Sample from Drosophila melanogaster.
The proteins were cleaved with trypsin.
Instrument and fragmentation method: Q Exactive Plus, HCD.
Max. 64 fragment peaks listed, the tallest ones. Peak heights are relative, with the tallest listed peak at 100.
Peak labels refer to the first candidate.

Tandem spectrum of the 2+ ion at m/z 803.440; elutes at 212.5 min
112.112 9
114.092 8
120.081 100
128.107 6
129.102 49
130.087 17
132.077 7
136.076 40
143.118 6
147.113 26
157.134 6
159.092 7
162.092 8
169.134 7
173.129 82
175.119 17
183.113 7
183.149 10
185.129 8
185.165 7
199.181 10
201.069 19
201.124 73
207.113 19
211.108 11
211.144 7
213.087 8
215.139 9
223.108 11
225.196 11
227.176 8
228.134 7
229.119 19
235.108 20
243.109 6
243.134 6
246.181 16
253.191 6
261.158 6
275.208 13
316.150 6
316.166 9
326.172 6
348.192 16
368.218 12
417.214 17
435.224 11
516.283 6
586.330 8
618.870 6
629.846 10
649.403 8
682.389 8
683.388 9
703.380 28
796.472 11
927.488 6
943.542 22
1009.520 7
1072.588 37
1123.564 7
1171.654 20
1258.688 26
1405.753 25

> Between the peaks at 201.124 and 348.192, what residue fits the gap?
The gap is 147.068, which matches phenylalanine (F), residue mass 147.068.

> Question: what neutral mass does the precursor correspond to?
The value is 1604.865 Da, the product of (m/z − 1.00728) and 2.

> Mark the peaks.
120.081 is Imm-F; 129.102 is y(1)-H2O; 130.087 is y(1)-NH3; 147.113 is y(1); 173.129 is a(2); 183.113 is b(2)-H2O; 201.124 is b(2); 207.113 is FS-CO internal; 211.108 is VE-H2O internal; 229.119 is VE internal; 235.108 is FS internal; 261.158 is IF internal; 275.208 is y(2); 316.150 is SVE internal; 348.192 is b(3); 417.214 is b(4)-H2O; 435.224 is b(4); 516.283 is b(5)-H2O; 586.330 is y(9)^2; 629.846 is y(10)^2; 649.403 is y(5); 703.380 is y(11)^2; 796.472 is y(6); 943.542 is y(7); 1072.588 is y(8); 1171.654 is y(9); 1258.688 is y(10); 1405.753 is y(11)

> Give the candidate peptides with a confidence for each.
SIFSVEFFNFIKK (confident, 99%)

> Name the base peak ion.
At m/z 120.081: Imm-F, corresponding to the immonium ion of phenylalanine.

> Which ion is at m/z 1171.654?
Peak m/z 1171.654 -> y(9): the last 9 residues (VEFFNFIKK), charge 1+.

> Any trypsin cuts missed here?
It contains 1, located after K12.